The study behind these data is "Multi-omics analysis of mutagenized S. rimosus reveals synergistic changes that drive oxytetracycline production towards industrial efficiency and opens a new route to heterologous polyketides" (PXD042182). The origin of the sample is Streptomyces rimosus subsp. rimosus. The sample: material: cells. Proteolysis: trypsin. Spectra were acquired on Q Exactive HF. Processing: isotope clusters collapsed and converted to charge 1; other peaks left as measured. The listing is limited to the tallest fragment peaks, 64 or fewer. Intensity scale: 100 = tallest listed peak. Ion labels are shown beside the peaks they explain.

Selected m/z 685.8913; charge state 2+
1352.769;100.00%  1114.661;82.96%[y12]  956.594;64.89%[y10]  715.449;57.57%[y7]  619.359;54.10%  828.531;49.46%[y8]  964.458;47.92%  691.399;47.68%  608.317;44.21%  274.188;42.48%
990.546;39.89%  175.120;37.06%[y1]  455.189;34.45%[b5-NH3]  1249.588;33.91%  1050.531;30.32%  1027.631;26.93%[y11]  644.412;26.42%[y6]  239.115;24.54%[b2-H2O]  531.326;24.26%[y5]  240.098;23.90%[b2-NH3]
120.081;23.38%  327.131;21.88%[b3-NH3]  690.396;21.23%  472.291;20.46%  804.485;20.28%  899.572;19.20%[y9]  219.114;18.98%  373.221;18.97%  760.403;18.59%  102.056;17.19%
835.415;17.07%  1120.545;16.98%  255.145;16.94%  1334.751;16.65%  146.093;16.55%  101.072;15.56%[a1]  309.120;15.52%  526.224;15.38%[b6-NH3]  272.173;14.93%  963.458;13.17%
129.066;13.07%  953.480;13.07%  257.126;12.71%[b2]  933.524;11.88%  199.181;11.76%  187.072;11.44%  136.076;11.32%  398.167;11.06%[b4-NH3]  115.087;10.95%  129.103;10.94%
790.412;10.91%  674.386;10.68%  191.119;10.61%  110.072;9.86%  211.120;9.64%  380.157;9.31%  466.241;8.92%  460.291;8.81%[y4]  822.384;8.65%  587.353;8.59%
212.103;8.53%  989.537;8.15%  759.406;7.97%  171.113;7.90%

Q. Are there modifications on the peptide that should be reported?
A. No, nothing to report.

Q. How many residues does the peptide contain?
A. A total of 14 residues.

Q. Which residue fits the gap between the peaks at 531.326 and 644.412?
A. A gap of 113.086 fits leucine or isoleucine (L/I), residue mass 113.084.

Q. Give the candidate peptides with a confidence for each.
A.
* QQSAGALALATALR, secure

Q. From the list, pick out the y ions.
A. y1, y4, y5, y6, y7, y8, y9, y10, y11 and y12.

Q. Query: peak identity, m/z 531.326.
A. m/z 531.326 is identified as y5, representing the last 5 residues (ATALR), charge 1+.

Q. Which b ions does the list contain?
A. b2.